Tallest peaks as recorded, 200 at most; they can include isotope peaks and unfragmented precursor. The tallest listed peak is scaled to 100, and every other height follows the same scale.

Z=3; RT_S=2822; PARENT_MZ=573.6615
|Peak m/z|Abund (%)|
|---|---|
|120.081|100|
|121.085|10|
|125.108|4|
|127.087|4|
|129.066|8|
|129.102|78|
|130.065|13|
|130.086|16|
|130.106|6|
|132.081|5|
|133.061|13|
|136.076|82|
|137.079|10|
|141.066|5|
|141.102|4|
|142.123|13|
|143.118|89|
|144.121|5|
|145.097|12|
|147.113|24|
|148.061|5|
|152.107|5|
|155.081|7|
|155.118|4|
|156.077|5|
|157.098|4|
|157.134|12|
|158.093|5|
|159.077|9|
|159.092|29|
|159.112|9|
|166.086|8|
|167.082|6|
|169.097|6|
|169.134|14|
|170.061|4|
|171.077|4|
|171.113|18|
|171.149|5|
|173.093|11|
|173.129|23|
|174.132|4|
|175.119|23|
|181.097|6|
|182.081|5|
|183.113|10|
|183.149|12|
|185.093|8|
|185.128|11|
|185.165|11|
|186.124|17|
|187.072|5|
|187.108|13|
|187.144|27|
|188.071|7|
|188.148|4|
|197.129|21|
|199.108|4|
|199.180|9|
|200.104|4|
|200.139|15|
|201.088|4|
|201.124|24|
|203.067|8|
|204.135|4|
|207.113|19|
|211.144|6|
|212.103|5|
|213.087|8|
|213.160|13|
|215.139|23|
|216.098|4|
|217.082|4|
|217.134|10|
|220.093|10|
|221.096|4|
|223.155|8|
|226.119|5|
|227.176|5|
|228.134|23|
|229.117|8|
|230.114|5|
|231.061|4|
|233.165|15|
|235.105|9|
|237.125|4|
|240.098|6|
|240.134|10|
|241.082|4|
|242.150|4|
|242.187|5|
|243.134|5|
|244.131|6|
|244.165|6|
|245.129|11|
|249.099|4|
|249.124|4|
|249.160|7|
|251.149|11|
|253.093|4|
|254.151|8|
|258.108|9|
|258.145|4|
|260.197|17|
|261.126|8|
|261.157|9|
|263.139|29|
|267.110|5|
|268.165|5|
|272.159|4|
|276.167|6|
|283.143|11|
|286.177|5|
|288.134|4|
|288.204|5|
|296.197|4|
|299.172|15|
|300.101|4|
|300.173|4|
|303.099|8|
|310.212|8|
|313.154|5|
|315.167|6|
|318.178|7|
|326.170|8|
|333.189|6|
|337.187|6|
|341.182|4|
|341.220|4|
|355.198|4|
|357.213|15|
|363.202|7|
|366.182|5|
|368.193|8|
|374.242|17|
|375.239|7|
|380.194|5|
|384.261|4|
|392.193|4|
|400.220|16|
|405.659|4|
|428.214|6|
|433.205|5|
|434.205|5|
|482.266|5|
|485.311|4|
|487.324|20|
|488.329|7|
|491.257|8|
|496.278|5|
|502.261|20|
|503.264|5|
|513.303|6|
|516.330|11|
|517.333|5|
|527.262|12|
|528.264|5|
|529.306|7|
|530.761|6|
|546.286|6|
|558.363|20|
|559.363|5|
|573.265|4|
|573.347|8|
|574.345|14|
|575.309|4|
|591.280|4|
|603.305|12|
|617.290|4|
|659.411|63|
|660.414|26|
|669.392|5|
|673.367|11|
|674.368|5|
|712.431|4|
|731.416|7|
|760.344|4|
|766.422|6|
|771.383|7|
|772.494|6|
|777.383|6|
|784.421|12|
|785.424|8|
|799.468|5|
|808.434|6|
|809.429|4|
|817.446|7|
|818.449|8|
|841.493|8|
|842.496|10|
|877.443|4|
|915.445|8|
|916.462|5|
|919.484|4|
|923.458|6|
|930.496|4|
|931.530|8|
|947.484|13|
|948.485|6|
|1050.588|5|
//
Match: GIQEKLDYITALNIK (99%)
Modifications: none; Molecular formula: C78H131N19O24; Calculated mass: 1717.9614 Da; Precursor mass error: +0.7 ppm; Explained intensity: 32%; Protein: Amino acid transporter heavy chain SLC3A1 (Slc3a1, Q91WV7); Taxon: Mus musculus; Neutral mass: 1717.963 Da
Peaks accounted for:
- 147.113: y1
- 260.197: y2
- 374.242: y3
- 487.324: y4
- 244.165: y4++
- 558.363: y5
- 659.411: y6
- 772.494: y7
- 1050.588: y9
- 171.113: b2
- 299.172: b3
- 428.214: b4
- 669.392: b6
- 784.421: b7
- 947.484: b8
- 673.367: b12++
- 129.102: y1-H2O
- 130.086: y1-NH3
- 242.187: y2-H2O
- 357.213: y3-NH3
- 143.118: a2
- 400.220: a4
- 919.484: a8
- 268.165: int ITA-H2O
- 286.177: int ITA
- 341.220: int LNI
- 136.076: immonium Y
- 130.106: y1-H2O 13C
- 137.079: immonium Y 13C
- 144.121: a2 13C
- 300.173: b3 13C
- 488.329: y4 13C
- 559.363: y5 13C
- 660.414: y6 13C
- 785.424: b7 13C
- 948.485: b8 13C

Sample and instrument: Biological source: Mus musculus. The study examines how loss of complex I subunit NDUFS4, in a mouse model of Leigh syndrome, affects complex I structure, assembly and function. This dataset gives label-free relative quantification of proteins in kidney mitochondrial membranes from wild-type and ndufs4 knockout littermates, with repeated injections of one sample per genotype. Sample details: material: kidney mitochondrial membranes; genotype: wild type; health: healthy; time: age 4-5 weeks. Protein cleavage by trypsin. Instrument: Q Exactive HF, HCD.